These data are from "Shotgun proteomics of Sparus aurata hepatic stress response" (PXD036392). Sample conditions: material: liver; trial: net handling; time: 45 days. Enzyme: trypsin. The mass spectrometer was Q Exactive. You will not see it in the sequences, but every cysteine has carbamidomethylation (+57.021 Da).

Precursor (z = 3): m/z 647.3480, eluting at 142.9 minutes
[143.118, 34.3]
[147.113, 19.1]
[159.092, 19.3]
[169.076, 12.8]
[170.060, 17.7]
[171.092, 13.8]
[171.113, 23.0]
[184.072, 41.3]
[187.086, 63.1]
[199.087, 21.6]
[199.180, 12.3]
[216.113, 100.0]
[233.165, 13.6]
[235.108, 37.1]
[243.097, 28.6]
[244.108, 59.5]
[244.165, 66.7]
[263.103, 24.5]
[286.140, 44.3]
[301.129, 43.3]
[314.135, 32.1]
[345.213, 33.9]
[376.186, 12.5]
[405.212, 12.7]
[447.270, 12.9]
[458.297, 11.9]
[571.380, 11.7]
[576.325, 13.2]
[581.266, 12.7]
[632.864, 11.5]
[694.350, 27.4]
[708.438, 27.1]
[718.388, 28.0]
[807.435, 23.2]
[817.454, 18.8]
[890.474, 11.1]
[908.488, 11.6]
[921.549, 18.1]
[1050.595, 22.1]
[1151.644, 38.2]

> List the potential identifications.
GWGLDFLTENVHLITPK
Match confidence: almost certain, 99%

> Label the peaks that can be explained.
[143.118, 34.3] int(GL-CO)
[147.113, 19.1] y1
[159.092, 19.3] Imm-W
[169.076, 12.8] ?
[170.060, 17.7] ?
[171.092, 13.8] ?
[171.113, 23.0] int(GL)
[184.072, 41.3] ?
[187.086, 63.1] ?
[199.087, 21.6] ?
[199.180, 12.3] ?
[216.113, 100.0] a2
[233.165, 13.6] ?
[235.108, 37.1] int(DF-CO)
[243.097, 28.6] ?
[244.108, 59.5] b2
[244.165, 66.7] y2
[263.103, 24.5] int(DF)
[286.140, 44.3] int(GLD)
[301.129, 43.3] b3
[314.135, 32.1] ?
[345.213, 33.9] y3
[376.186, 12.5] int(LDF)
[405.212, 12.7] ?
[447.270, 12.9] ?
[458.297, 11.9] y4
[571.380, 11.7] y5
[576.325, 13.2] y10^2
[581.266, 12.7] ?
[632.864, 11.5] y11^2
[694.350, 27.4] ?
[708.438, 27.1] y6
[718.388, 28.0] ?
[807.435, 23.2] ?
[817.454, 18.8] ?
[890.474, 11.1] ?
[908.488, 11.6] ?
[921.549, 18.1] y8
[1050.595, 22.1] y9
[1151.644, 38.2] y10

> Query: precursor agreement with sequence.
We calculate m/z 647.3474, so the error is +0.9 ppm.

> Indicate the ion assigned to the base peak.
You are looking at a2 at m/z 216.113, which corresponds to the first 2 residues (GW), charge 1+, minus CO.